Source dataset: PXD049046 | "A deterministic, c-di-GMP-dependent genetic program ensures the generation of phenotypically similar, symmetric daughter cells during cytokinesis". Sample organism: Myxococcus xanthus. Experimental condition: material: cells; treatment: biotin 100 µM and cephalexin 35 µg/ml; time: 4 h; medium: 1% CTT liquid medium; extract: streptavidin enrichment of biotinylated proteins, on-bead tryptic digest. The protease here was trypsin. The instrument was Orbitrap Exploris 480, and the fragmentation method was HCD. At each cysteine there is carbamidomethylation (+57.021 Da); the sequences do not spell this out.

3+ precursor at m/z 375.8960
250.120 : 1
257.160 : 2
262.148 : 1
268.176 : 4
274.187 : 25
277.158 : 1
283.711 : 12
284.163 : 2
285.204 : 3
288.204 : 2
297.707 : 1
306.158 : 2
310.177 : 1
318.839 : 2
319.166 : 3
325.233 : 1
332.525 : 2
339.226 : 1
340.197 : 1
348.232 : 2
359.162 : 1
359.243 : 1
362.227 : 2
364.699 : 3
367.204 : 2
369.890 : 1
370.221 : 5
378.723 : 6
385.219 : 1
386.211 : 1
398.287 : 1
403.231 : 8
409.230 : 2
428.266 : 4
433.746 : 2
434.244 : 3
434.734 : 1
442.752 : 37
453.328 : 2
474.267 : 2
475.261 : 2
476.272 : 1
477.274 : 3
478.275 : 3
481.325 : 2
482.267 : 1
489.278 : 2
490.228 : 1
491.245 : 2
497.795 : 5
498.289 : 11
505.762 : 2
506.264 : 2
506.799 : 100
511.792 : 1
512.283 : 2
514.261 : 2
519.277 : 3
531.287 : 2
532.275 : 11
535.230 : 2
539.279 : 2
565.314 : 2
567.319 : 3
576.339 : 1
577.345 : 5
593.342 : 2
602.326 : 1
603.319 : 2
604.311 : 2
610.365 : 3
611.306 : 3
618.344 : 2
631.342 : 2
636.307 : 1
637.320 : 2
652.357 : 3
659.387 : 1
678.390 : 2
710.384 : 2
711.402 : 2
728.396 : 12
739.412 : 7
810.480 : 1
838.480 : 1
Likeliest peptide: LKRPVEEVR
Match probability: 0.99
Could also be: none in contention
Mods: none | Molecular formula: C49H88N16O14 | Explained intensity: 63% | Backbone bonds with an ion: 7 of 8 | Neutral mass: 1124.666 Da
Fragment matches: y2-NH3 (257.160) | y2 (274.187) | KR internal (285.204) | b5++ (297.707) | b6++ (362.227) | y6++ (364.699) | prec-H2O+++ (369.890) | prec-NH3+++ (370.221) | y3-H2O (385.219) | b3 (398.287) | y3 (403.231) | y7-H2O++ (433.746) | y7++ (442.752) | KRPV internal (481.325) | y8-H2O++ (497.795) | y8-NH3++ (498.289) | y8++ (506.799) | y4-H2O (514.261) | y4 (532.275) | y5 (631.342) | y6-H2O (710.384) | y6 (728.396)